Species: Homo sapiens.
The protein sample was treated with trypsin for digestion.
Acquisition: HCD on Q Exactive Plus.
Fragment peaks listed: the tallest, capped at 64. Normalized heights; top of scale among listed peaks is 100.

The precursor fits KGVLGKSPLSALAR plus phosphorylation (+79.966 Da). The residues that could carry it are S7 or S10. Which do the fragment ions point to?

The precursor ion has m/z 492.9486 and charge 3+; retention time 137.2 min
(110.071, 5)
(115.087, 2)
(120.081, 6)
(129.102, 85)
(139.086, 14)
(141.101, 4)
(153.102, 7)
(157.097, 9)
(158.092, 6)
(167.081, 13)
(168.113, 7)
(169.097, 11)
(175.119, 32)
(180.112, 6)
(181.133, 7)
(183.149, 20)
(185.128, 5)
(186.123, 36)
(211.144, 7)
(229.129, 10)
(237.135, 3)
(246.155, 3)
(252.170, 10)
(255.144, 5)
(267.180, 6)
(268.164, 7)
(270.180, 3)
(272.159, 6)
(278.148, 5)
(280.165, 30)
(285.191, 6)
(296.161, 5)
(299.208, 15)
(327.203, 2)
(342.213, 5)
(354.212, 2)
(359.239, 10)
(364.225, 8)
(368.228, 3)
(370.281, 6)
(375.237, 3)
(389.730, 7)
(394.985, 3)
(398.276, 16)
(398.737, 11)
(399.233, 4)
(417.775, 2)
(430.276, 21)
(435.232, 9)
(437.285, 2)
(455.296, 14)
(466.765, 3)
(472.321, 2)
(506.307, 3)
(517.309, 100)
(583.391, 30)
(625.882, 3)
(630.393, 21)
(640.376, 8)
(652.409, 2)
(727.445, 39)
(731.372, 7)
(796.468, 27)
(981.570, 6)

The modification is placed on S7, which gives KGVLGKS(+79.97)PLSALAR. Modification at S7 explains y5+ at 517.309, y6+ at 630.393 and y7+ at 727.445; modification at S10 does not.

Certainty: near certain
Assigned peaks:
517.309 y5+
129.102 int(GV-CO)
727.445 y7+
186.123 b2+
175.119 y1+
583.391 b6+
796.468 y8-H3PO4+
630.393 y6+
430.276 y4+
183.149 int(PL-CO)
398.276 b4+
299.208 int(LGK)
455.296 b5+
398.737 y8-H3PO4++
169.097 b2-NH3+
359.239 y3+
229.129 y2-NH3+
157.097 int(GV)
364.225 y7++
268.164 b3-NH3+
168.113 b2-H2O+
211.144 int(PL)
285.191 b3+
370.281 a4+
158.092 y1-NH3+
267.180 b3-H2O+
272.159 int(LSA)
342.213 y3-NH3+
185.128 int(AL)
270.180 int(GVL)
625.882 y13-H3PO4++
375.237 b8-H3PO4++
246.155 y2+
652.409 b7-H3PO4+
327.203 int(GVLG)
437.285 b5-H2O+